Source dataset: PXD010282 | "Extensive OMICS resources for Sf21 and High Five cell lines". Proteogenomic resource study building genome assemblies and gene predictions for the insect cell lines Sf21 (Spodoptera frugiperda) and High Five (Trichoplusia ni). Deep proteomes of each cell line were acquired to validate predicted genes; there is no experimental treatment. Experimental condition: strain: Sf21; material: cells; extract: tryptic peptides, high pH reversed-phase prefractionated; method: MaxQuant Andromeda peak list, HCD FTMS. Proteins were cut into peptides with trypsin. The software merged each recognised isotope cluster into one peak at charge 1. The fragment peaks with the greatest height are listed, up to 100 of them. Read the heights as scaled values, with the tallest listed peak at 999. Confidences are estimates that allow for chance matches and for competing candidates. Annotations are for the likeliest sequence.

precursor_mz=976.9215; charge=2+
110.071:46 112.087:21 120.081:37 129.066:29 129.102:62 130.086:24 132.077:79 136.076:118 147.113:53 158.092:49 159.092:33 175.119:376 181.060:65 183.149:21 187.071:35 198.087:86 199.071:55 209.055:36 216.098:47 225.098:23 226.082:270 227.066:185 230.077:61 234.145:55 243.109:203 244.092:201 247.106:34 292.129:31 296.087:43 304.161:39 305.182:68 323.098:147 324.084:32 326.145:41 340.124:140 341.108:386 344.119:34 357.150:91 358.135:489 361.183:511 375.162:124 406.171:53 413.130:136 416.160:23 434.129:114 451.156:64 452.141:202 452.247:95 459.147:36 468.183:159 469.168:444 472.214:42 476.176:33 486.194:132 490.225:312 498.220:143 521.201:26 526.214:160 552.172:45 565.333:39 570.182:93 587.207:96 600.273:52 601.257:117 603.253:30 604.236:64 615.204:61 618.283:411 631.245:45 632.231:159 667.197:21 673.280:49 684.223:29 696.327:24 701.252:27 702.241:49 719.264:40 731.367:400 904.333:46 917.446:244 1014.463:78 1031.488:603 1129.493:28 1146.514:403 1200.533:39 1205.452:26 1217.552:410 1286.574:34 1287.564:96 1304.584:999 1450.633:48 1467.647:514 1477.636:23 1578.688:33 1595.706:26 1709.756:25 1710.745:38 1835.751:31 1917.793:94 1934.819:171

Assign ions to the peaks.
y1 +R at 175.119 | y2 +E at 304.161 | y3 +G at 361.183 | y4 +E at 490.225 | y5 +Q at 618.283 | y6 +L at 731.367 | y7 +W at 917.446 | y8 +N at 1031.488 | y9 +D at 1146.514 | y10 +A at 1217.552 | y11 +S at 1304.584 | y12 +Y at 1467.647 | y13 +Q at 1595.706 | y14 +N at 1709.756 | b2 +QD at 244.092 | b3 +N at 358.135 | b4 +Q at 486.194 | y1-NH3 at 158.092 | y4-H2O at 472.214 | y5-H2O at 600.273 | y5-NH3 at 601.257 | y8-NH3 at 1014.463 | y9-NH3 at 1129.493 | y10-NH3 at 1200.533 | y11-H2O at 1286.574 | y11-NH3 at 1287.564 | y12-NH3 at 1450.633 | y13-NH3 at 1578.688 | b2-H2O at 226.082 | b2-NH3 at 227.066 | b3-H2O at 340.124 | b3-NH3 at 341.108 | b4-H2O at 468.183 | b4-NH3 at 469.168 | b5-H2O at 631.245 | b5-NH3 at 632.231 | b6-NH3 at 719.264 | b8-H2O at 904.333 | b10-NH3 at 1205.452 | a2 at 216.098 | int AD at 187.071 | int DN at 230.077 | int NQ at 243.109 | int QY at 292.129 | int NQY at 406.171 | int DNQY at 521.201 | immonium R-NH3 at 112.087 | immonium Y at 136.076 | immonium W at 159.092 | y14 iso1 at 1710.745

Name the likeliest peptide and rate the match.
1) QDNQYSADNWLQEGER [high, 99%]

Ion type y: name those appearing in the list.
y1, y2, y3, y4, y5, y6, y7, y8, y9, y10, y11, y12, y13 and y14.

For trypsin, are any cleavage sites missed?
No, none.

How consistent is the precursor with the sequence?
Computed m/z 976.9221, giving -0.6 ppm error.